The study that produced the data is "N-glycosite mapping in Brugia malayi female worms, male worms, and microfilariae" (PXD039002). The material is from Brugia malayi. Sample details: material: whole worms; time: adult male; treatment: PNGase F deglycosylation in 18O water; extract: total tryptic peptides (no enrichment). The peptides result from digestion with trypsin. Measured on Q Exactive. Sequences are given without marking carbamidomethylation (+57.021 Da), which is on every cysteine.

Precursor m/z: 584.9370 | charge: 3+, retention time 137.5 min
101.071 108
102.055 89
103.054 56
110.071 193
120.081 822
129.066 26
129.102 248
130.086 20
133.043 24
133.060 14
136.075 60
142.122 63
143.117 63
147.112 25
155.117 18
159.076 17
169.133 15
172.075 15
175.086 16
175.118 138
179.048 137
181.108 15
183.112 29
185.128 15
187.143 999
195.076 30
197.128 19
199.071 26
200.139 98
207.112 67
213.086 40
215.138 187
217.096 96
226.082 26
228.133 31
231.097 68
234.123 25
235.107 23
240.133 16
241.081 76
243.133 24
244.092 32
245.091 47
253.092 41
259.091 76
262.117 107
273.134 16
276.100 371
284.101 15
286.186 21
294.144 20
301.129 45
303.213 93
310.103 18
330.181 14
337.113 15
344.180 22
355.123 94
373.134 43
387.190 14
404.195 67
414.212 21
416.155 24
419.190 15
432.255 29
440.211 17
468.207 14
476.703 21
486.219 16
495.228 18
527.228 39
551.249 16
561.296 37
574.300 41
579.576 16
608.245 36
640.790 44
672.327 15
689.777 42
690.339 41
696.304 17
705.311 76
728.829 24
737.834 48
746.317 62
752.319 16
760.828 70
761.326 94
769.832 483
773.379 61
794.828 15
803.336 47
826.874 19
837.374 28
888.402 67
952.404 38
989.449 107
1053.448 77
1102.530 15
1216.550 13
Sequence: TIEENLTDM[+15.9949]EEEKR
Conf.: near certain, 99%
Mods: oxidation on M9 | Molecular formula: C70H117N19O31S | Calculated mass: 1751.7884 Da | Explained intensity: 45% | Bonds covered: 12 of 13 | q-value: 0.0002 | Residues the ladder does not order: N5-L6
Interpreted peaks: a2 (187.143), y12²⁺ (769.832), b2 (215.138), y1 (175.118), y8-CH4SO (989.449), int EEN-H2O (355.123), y12-NH3²⁺ (761.326), y2 (303.213), E immonium (102.055), y8 (1053.448), y11²⁺ (705.311), y12-H2O²⁺ (760.828), y7-CH4SO (888.402), y6-CH4SO (773.379), y12-CH4SO²⁺ (737.834), y10²⁺ (640.790), int EEN (373.134), y5 (690.339), y8²⁺ (527.228), y7 (952.404), y4 (561.296), y3 (432.255), y6 (837.374), b3 (344.180), y2-NH3 (286.186), y7²⁺ (476.703), b2-H2O (197.128), y8-CH4SO²⁺ (495.228), y11-H2O²⁺ (696.304), y13³⁺ (551.249), int IEEN (486.219), y9-CH4SO (1102.530), y5-H2O (672.327), y6²⁺ (419.190), y6-CH4SO²⁺ (387.190)